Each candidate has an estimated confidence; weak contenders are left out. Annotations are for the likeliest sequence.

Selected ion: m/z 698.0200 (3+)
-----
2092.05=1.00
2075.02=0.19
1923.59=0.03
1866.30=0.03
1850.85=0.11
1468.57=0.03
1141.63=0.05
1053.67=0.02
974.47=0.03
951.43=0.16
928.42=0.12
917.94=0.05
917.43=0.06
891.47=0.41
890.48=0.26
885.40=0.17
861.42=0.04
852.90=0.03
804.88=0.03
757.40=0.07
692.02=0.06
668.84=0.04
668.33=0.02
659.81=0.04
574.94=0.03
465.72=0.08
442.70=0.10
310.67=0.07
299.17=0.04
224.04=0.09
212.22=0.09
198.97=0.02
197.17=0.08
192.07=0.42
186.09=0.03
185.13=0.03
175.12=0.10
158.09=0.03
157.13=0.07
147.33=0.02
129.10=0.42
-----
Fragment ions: 158.09: y1-17 | 175.12: y1 | 310.67: y5^2 | 659.81: y11-17^2 | 668.33: y11^2 | 692.02: prec-18^3 | 757.40: b7 | 852.90: y15-17^2 | 861.42: y15^2 | 917.43: y16-17^2 | 951.43: y8 | 1141.63: b10 | 1850.85: y16 | 2092.05: prec
Sequence: KIEGITDLRDESDRTGMR, high
Formula: C84H146N28O32S
Calculated mass: 2091.0379 Da
Mass error: +0.1 ppm
Source protein: DNA gyrase subunit A (gyrA, P05653)
Taxon: Bacillus subtilis
Stretches of unproven order: K1-I2, G4-D7, L8-D10, E11-D13, R14-M17

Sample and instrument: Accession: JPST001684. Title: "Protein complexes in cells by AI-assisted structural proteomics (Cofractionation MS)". The specimen is from Bacillus subtilis subsp. subtilis str. 168. The sample: strain: 168. Proteolysis: trypsin. Measurements were performed with Q Exactive as the instrument.